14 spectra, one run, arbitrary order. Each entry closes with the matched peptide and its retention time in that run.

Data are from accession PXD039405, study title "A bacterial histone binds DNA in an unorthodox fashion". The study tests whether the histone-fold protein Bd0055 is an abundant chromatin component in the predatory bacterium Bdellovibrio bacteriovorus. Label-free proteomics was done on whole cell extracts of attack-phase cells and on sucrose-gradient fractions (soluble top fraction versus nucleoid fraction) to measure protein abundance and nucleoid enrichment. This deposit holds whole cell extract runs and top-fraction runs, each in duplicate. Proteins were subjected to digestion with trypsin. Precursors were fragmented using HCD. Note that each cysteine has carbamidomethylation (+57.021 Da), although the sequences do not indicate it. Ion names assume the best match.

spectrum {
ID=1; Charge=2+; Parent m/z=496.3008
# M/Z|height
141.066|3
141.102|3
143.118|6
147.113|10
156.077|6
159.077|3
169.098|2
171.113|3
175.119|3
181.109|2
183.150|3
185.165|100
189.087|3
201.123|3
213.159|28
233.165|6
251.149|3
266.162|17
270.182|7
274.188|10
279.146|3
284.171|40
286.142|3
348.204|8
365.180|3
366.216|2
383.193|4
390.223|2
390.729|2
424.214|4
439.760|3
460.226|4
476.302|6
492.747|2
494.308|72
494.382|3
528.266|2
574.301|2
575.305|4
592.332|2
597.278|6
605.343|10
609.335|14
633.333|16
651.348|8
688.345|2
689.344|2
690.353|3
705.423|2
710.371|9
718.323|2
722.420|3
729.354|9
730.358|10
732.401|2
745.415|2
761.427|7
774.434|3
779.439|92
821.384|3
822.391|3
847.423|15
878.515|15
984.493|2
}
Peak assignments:
| m/z | ion |
|---|---|
| 185.165 | a2 |
| 779.439 | y7 |
| 494.308 | y4 |
| 284.171 | y2 |
| 213.159 | b2 |
| 266.162 | y2-H2O |
| 878.515 | y8 |
| 609.335 | y5 |
| 147.113 | y1 |
| 348.204 | PIH internal |
| 270.182 | b3 |
| 761.427 | y7-H2O |
| 143.118 | GL-CO internal |
| 383.193 | GLDP internal |
| 722.420 | y6 |
| 286.142 | GLD internal |
| 251.149 | IH internal |
| 439.760 | y8^2 |
| 171.113 | GL internal |
| 390.223 | y7^2 |
Candidate: LVGLDPIHK, near certain
Elution time: 68.1 minutes

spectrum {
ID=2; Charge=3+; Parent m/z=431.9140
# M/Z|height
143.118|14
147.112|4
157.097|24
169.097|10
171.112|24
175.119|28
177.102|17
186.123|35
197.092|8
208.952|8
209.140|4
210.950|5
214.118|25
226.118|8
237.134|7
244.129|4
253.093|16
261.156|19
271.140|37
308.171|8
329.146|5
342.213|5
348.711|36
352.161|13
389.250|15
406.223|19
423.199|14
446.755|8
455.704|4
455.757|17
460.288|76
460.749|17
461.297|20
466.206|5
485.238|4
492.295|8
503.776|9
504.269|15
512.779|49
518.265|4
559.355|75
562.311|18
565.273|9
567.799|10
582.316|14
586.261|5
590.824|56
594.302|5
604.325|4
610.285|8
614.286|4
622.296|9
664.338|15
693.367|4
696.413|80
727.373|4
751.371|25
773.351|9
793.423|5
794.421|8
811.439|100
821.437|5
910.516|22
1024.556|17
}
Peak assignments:
| m/z | ion |
|---|---|
| 811.439 | y7 |
| 696.413 | y6 |
| 460.288 | y4 |
| 559.355 | y5 |
| 590.824 | y11^2 |
| 512.779 | y9^2 |
| 271.140 | GVN internal |
| 348.711 | y6^2 |
| 186.123 | y3-H2O^2 |
| 175.119 | y1 |
| 214.118 | VN internal |
| 171.112 | b2 |
| 157.097 | GV internal |
| 910.516 | y8 |
| 406.223 | y7^2 |
| 562.311 | y10^2 |
| 1024.556 | y9 |
| 455.757 | y8^2 |
| 253.093 | DH internal |
| 389.250 | y3 |
| 504.269 | y9-NH3^2 |
| 582.316 | y11-NH3^2 |
| 143.118 | a2 |
| 423.199 | DHVA internal |
| 352.161 | VDH internal |
| 794.421 | y7-NH3 |
| 446.755 | y8-H2O^2 |
| 308.171 | HVA internal |
| 237.134 | HV internal |
| 466.206 | NVDH internal |
| 329.146 | NVD internal |
| 793.423 | y7-H2O |
| 209.140 | HV-CO internal |
Candidate: LGVNVDHVATLR, near certain
Elution time: 74.1 minutes

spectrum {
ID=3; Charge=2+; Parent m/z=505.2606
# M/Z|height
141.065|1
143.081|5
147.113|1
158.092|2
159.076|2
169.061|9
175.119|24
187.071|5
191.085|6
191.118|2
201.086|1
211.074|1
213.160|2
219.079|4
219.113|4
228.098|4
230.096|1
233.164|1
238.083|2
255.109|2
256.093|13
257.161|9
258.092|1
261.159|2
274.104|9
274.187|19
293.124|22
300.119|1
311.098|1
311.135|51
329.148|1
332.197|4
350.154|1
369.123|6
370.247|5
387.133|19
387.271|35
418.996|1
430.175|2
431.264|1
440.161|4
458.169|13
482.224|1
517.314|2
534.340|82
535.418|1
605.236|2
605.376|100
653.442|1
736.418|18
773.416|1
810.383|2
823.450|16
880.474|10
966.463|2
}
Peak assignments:
| m/z | ion |
|---|---|
| 605.376 | y5 |
| 534.340 | y4 |
| 387.271 | y3 |
| 175.119 | y1 |
| 387.133 | b4-H2O |
| 274.187 | y2 |
| 736.418 | y6 |
| 823.450 | y7 |
| 458.169 | b5-H2O |
| 256.093 | b3-H2O |
| 880.474 | y8 |
| 257.161 | y2-NH3 |
| 169.061 | b2-H2O |
| 274.104 | b3 |
| 191.085 | SM-CO internal |
| 187.071 | b2 |
| 370.247 | y3-NH3 |
| 219.113 | AF internal |
| 219.079 | SM internal |
| 332.197 | AFL internal |
| 517.314 | y4-NH3 |
| 261.159 | FL internal |
| 158.092 | y1-NH3 |
| 191.118 | AF-CO internal |
| 159.076 | a2 |
| 213.160 | LV internal |
| 605.236 | b6-H2O |
| 233.164 | FL-CO internal |
| 350.154 | MAF internal |
| 431.264 | AFLV internal |
Candidate: EGSMAFLVR, near certain
Elution time: 95.1 minutes

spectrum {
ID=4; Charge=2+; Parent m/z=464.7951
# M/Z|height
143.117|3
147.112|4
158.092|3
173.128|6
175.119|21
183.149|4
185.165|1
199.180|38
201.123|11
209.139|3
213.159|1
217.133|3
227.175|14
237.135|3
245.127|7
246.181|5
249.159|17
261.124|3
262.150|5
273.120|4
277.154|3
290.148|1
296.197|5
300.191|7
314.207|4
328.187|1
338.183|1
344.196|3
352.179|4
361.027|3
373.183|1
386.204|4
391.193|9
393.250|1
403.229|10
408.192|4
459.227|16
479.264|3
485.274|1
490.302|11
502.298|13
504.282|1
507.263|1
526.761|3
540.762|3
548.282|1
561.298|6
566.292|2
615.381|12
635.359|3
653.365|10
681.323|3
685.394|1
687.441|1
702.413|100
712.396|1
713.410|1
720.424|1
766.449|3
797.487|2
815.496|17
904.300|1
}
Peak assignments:
| m/z | ion |
|---|---|
| 702.413 | y6 |
| 199.180 | a2 |
| 175.119 | y1 |
| 815.496 | y7 |
| 227.175 | b2 |
| 502.298 | y4 |
| 615.381 | y5 |
| 201.123 | LS internal |
| 403.229 | y3 |
| 300.191 | SLV internal |
| 173.128 | LS-CO internal |
| 296.197 | b3-H2O |
| 314.207 | b3 |
| 273.120 | y2-NH3 |
| 386.204 | y3-NH3 |
| 158.092 | y1-NH3 |
| 797.487 | y7-H2O |
| 185.165 | LV-CO internal |
| 213.159 | LV internal |
| 290.148 | y2 |
| 485.274 | y4-NH3 |
| 328.187 | VID internal |
Candidate: ILSLVIDR, near certain
Elution time: 100.9 minutes

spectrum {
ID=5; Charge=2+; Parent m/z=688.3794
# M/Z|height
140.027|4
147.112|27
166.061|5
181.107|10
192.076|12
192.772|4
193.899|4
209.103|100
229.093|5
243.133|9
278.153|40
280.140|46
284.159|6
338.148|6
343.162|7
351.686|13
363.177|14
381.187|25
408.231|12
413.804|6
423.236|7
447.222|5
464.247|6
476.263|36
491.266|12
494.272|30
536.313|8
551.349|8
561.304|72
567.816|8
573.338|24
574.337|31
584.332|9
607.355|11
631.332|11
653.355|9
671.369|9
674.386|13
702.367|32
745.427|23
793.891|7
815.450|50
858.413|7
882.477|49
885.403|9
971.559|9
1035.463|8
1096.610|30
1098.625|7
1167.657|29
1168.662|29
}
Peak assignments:
| m/z | ion |
|---|---|
| 209.103 | b2 |
| 561.304 | y5 |
| 815.450 | b8 |
| 882.477 | y8 |
| 280.140 | b3 |
| 278.153 | y2 |
| 476.263 | b5-H2O |
| 702.367 | b7 |
| 1096.610 | y10 |
| 494.272 | b5 |
| 1168.662 | y11 M+1 |
| 1167.657 | y11 |
| 147.112 | y1 |
| 381.187 | b4 |
| 745.427 | y7 |
| 363.177 | b4-H2O |
| 351.686 | b7^2 |
| 674.386 | y6 |
| 491.266 | b10-H2O^2 |
| 408.231 | b8^2 |
| 631.332 | b6 |
| 181.107 | a2 |
| 584.332 | y11^2 |
| 423.236 | HATI internal |
| 464.247 | y4 |
| 284.159 | PSV internal |
| 447.222 | y4-NH3 |
Candidate: AHATIHALPSVMK, near certain
Elution time: 56.4 minutes

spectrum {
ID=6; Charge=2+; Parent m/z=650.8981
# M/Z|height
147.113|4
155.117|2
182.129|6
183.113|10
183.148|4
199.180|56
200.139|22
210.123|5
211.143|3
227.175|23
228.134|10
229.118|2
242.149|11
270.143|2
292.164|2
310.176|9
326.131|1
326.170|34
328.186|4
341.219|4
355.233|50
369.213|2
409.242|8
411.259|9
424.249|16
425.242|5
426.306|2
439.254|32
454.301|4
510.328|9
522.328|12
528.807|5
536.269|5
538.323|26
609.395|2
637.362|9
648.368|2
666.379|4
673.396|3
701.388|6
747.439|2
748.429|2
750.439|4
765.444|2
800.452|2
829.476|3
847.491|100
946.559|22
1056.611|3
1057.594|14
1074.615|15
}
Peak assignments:
| m/z | ion |
|---|---|
| 847.491 | y7 |
| 199.180 | a2 |
| 355.233 | b3 |
| 326.170 | PLD internal |
| 439.254 | PLDL internal |
| 538.323 | PLDLV internal |
| 227.175 | b2 |
| 946.559 | y8 |
| 200.139 | QV-CO internal |
| 424.249 | y7^2 |
| 1074.615 | y9 |
| 1057.594 | y9-NH3 |
| 522.328 | y4 |
| 242.149 | IQ internal |
| 228.134 | QV internal |
| 310.176 | y2 |
| 409.242 | y3 |
| 701.388 | PLDLVY internal |
| 425.242 | VPLD internal |
| 528.807 | y9-H2O^2 |
| 750.439 | y6 |
| 183.148 | PL-CO internal |
| 328.186 | DLV internal |
| 341.219 | IQV internal |
| 147.113 | y1 |
| 454.301 | b4 |
| 211.143 | PL internal |
| 1056.611 | y9-H2O |
| 829.476 | y7-H2O |
| 229.118 | LD internal |
| 426.306 | a4 |
| 292.164 | y2-H2O |
Candidate: LIQVPLDLVYK, near certain
Elution time: 126.3 minutes

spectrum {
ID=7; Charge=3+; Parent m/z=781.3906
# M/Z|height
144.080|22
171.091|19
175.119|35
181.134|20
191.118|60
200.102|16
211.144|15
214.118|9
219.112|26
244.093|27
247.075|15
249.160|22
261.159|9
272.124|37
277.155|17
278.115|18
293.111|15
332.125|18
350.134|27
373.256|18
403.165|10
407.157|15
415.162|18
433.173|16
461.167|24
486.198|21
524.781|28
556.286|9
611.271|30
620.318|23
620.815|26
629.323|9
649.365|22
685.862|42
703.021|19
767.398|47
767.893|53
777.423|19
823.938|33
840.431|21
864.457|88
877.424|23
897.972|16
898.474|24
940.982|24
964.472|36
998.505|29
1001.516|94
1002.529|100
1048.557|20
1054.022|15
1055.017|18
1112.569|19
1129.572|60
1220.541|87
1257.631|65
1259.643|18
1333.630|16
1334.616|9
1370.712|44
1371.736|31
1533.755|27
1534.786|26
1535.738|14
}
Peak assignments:
| m/z | ion |
|---|---|
| 1001.516 | y8 |
| 864.457 | y7 |
| 1257.631 | y10 |
| 1129.572 | y9 |
| 191.118 | a2 |
| 767.893 | y12^2 M+1 |
| 767.398 | y12^2 |
| 1370.712 | y11 |
| 685.862 | y11^2 |
| 175.119 | y1 |
| 823.938 | y13^2 |
| 998.505 | y16^2 |
| 350.134 | DSF internal |
| 244.093 | QD internal |
| 1533.755 | y12 |
| 219.112 | b2 |
| 620.815 | y10-NH3^2 |
| 940.982 | y15^2 |
| 620.318 | y10-H2O^2 |
| 249.160 | LY-CO internal |
| 649.365 | y5 |
| 777.423 | y6 |
| 332.125 | DSF-H2O internal |
| 373.256 | y3 |
| 277.155 | LY internal |
| 200.102 | AQ internal |
| 1054.022 | y17-NH3^2 |
| 261.159 | FL internal |
| 556.286 | y9-H2O^2 |
| 629.323 | y10^2 |
Candidate: FAQDSFLYLQQHSQFEVVR, near certain
Elution time: 119.9 minutes

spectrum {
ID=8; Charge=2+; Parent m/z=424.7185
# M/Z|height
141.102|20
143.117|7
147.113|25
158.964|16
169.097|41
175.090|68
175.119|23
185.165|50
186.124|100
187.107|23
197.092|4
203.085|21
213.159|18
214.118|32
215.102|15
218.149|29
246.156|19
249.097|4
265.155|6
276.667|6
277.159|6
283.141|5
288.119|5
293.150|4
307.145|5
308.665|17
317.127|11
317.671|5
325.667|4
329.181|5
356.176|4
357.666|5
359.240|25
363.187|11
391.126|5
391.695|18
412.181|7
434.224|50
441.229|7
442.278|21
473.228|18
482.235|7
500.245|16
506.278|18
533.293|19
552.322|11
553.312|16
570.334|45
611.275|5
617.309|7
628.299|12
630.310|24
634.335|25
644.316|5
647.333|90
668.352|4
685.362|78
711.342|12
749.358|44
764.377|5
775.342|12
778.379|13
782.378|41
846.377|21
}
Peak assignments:
| m/z | ion |
|---|---|
| 685.362 | y6-CH4SO |
| 570.334 | y5-CH4SO |
| 749.358 | y6 |
| 634.335 | y5 |
| 359.240 | y3 |
| 175.119 | y1 |
| 187.107 | a2 |
| 442.278 | y4-CH4SO |
| 246.156 | y2 |
| 506.278 | y4 |
| 215.102 | b2 |
| 617.309 | y5-NH3 |
| 317.671 | y5^2 |
| 197.092 | b2-H2O |
Candidate: VDQM(+15.99)LAR, near certain
Elution time: 38.2 minutes

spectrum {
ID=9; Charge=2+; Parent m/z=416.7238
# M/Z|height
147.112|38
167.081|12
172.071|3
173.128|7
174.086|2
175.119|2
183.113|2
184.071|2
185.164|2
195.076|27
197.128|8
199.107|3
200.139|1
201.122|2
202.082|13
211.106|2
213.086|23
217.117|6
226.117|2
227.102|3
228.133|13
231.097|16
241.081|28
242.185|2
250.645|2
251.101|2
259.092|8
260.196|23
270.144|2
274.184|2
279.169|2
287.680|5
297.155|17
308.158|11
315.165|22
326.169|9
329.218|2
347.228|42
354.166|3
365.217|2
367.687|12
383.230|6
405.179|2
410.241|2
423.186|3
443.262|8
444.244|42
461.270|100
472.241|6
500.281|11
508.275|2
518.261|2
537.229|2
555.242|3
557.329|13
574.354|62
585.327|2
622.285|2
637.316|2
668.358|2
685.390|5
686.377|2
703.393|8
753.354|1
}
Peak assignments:
| m/z | ion |
|---|---|
| 461.270 | y4 |
| 574.354 | y5 |
| 347.228 | y3 |
| 444.244 | y4-NH3 |
| 147.112 | y1 |
| 241.081 | b2-H2O |
| 260.196 | y2 |
| 315.165 | INS internal |
| 297.155 | INS-H2O internal |
| 231.097 | a2 |
| 228.133 | IN internal |
| 202.082 | NS internal |
| 557.329 | y5-NH3 |
| 443.262 | y4-H2O |
| 703.393 | y6 |
| 259.092 | b2 |
| 173.128 | SL-CO internal |
| 685.390 | y6-H2O |
| 287.680 | y5^2 |
| 354.166 | b3-H2O |
| 555.242 | b5-H2O |
| 183.113 | SL-H2O internal |
| 242.185 | y2-H2O |
| 184.071 | NS-H2O internal |
| 279.169 | y5-NH3^2 |
| 201.122 | SL internal |
| 174.086 | NS-CO internal |
| 329.218 | y3-H2O |
| 200.139 | IN-CO internal |
Candidate: EEINSLK, near certain
Elution time: 46.4 minutes

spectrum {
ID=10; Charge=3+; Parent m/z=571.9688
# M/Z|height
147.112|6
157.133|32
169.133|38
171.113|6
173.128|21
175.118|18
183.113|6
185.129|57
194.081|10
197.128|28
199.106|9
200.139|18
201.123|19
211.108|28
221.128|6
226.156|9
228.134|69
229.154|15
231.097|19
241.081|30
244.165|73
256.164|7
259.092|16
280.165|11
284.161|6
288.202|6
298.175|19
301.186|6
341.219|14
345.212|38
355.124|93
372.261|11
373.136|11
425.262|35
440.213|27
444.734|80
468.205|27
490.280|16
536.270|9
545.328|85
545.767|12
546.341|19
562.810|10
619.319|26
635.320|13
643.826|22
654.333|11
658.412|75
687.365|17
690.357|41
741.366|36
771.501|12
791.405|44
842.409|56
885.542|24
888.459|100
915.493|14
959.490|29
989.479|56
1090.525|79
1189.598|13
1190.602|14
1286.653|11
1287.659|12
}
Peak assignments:
| m/z | ion |
|---|---|
| 1090.525 | y9 |
| 228.134 | b2 |
| 842.409 | y7 |
| 989.479 | y8 |
| 741.366 | y6 |
| 425.262 | y3 |
| 211.108 | b2-NH3 |
| 643.826 | y11^2 |
| 298.175 | LSP internal |
| 200.139 | a2 |
| 175.118 | y1 |
| 341.219 | b3 |
| 1190.602 | y10 M+1 |
| 1189.598 | y10 |
| 635.320 | y11-NH3^2 |
| 545.767 | y9^2 |
| 1287.659 | y11 M+1 |
| 280.165 | LSP-H2O internal |
| 1286.653 | y11 |
| 654.333 | y5 |
| 284.161 | SPV internal |
| 288.202 | y2 |
Candidate: VQLSPVTFTSNDHLR, near certain
Another precursor seems to contribute: EENLISITPK [z=2] - y1 147.112, y2 244.165, b2 259.092, y3 345.212, b3 373.136, y5 545.328, y6 658.412, y7 771.501, y8 885.542
Elution time: 89.1 minutes

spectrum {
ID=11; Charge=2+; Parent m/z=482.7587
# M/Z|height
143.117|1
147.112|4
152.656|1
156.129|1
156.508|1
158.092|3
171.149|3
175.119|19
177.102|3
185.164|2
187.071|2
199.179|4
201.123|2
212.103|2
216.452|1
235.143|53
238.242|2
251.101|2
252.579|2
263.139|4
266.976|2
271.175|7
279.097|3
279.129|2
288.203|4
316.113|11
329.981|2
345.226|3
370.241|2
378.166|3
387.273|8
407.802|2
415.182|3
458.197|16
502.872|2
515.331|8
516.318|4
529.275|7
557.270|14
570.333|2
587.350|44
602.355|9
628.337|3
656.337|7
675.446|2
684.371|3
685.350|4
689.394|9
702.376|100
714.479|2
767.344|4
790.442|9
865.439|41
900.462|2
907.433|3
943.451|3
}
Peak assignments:
| m/z | ion |
|---|---|
| 702.376 | y6 |
| 235.143 | a2 |
| 587.350 | y5 |
| 865.439 | y7 |
| 175.119 | y1 |
| 316.113 | DAE internal |
| 387.273 | y3 |
| 271.175 | y2-NH3 |
| 516.318 | y4 |
| 288.203 | y2 |
| 263.139 | b2 |
| 685.350 | y6-NH3 |
| 279.097 | YD internal |
| 684.371 | y6-H2O |
| 378.166 | b3 |
| 158.092 | y1-NH3 |
| 415.182 | DAEV internal |
| 187.071 | DA internal |
| 251.101 | YD-CO internal |
| 370.241 | y3-NH3 |
Candidate: VYDAEVLR, near certain
Another precursor seems to contribute: RGDEVVTSSGILGR [z=3] - y3 345.226, b4 458.197, y5 515.331, b5 557.270, b6 656.337, y7 689.394, y8 790.442
Elution time: 69.2 minutes

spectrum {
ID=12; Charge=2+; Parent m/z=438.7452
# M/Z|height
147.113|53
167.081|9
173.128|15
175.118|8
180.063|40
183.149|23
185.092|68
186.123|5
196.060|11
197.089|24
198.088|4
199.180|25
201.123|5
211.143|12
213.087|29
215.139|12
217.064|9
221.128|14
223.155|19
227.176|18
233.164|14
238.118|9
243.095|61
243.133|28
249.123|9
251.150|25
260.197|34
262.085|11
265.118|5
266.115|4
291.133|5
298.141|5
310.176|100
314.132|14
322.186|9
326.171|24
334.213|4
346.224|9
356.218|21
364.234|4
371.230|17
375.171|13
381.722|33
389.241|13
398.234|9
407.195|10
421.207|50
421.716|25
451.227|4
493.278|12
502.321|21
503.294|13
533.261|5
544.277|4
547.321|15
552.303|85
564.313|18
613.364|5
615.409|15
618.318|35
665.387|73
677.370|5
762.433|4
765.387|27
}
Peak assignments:
| m/z | ion |
|---|---|
| 147.113 | y1 |
| 260.197 | y2 |
| 502.321 | y4 |
| 356.218 | y6-H2O^2 |
| 371.230 | y3-H2O |
| 615.409 | y5 |
| 375.171 | b3 |
| 389.241 | y3 |
| 262.085 | b2 |
| 198.088 | b2-CH4SO |
Candidate: M(+15.99)NLLEIK, very likely
Elution time: 78.9 minutes

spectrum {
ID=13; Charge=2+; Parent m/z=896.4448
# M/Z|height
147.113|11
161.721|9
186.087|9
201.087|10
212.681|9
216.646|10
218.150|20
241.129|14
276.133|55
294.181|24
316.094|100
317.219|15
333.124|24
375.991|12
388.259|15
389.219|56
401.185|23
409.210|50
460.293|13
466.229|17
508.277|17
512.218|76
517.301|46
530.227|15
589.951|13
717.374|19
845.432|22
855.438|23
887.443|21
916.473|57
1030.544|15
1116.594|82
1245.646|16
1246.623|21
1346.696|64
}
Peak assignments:
| m/z | ion |
|---|---|
| 316.094 | b3-NH3 |
| 1116.594 | y11 |
| 1346.696 | y13 |
| 916.473 | y9 |
| 517.301 | y5 |
| 333.124 | b3 |
| 845.432 | y8 |
| 887.443 | precursor-H2O^2 |
| 218.150 | y2 |
| 717.374 | y7 |
| 1245.646 | y12 |
| 317.219 | y3 |
| 530.227 | b5-NH3 |
| 388.259 | y4 |
| 147.113 | y1 |
| 201.087 | AE internal |
| 186.087 | b2 |
Candidate: QGM(+15.99)ITESLAQAEEAVAK, near certain
Elution time: 105.6 minutes

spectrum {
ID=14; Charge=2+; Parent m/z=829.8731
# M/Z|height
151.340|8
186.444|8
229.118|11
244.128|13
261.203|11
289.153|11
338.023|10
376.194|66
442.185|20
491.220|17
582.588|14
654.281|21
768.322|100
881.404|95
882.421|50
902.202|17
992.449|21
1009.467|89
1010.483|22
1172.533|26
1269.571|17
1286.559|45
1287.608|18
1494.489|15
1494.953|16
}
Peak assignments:
| m/z | ion |
|---|---|
| 768.322 | y6 |
| 881.404 | y7 |
| 1009.467 | y8 |
| 376.194 | y3 |
| 1286.559 | y10 |
| 1172.533 | y9 |
| 654.281 | y5 |
| 992.449 | y8-NH3 |
| 491.220 | y4 |
| 244.128 | b3 |
| 229.118 | VE internal |
Candidate: SGVENYQINYDSNR, near certain
Elution time: 76.1 minutes